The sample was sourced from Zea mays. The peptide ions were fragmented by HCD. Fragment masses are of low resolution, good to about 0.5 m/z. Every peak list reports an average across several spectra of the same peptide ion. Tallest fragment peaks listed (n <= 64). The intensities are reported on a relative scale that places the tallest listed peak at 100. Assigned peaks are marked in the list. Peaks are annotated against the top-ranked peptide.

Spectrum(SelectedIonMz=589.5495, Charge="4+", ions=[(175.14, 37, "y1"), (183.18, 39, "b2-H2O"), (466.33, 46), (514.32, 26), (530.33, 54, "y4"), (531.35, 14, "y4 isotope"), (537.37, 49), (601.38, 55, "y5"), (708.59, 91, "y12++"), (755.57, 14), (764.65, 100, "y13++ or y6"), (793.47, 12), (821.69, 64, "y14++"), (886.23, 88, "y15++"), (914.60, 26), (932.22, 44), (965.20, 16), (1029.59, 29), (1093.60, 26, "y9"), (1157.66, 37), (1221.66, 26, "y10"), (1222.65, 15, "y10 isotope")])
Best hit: TVLDGVELLGHQDTLYAHAM(ox)R
Estimated probability: 90%
Mods: oxidation on M20
Order not shown by the fragments: T1-V6, G10-H11, D13-Y16, H18-M20